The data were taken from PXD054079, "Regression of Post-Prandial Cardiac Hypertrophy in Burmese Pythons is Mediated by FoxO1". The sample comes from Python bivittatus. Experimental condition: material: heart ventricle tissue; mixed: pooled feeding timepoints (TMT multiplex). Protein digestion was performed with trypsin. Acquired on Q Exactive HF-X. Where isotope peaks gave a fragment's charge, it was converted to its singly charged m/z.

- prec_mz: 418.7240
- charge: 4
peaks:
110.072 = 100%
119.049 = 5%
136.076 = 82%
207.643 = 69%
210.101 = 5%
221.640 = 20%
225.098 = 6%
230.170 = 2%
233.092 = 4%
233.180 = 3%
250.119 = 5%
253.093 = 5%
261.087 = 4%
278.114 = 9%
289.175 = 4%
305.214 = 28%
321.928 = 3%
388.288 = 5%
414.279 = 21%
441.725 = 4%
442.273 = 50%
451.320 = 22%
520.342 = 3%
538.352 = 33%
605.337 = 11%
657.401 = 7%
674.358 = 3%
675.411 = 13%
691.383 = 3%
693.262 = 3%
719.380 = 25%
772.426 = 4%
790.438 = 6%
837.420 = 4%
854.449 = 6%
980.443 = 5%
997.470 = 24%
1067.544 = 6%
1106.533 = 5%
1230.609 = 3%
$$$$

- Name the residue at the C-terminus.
  Lysine, i.e. K.

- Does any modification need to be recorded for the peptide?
  Yes, it is modified: a TMTpro tag on the N-terminus and a TMTpro tag on K8.

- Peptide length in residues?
  It contains 8 residues.

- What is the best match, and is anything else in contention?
  (tmtpro)-HYNYDHSK(tmtpro)
Confidence in the match: almost certain, 99%

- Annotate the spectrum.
  110.072 (immonium H) | 136.076 (immonium Y) | 221.640 (b_1^2+) | 225.098 (internal HS) | 250.119 (internal YN-28) | 253.093 (internal DH) | 278.114 (internal YN) | 305.214 (cleaved tag) | 414.279 (a_1) | 441.725 (b_4^2+) | 442.273 (b_1) | 451.320 (y_1) | 520.342 (y_2-18) | 538.352 (y_2) | 605.337 (b_2) | 657.401 (y_3-18) | 675.411 (y_3) | 691.383 (a_3) | 719.380 (b_3) | 772.426 (y_4-18) | 790.438 (y_4) | 980.443 (b_5-17) | 997.470 (b_5) | 1067.544 (y_6) | 1230.609 (y_7)

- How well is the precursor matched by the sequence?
  A theoretical m/z of 418.7238 puts the error at +0.4 ppm.

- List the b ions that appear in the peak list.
  b1, b2, b3, b4 and b5.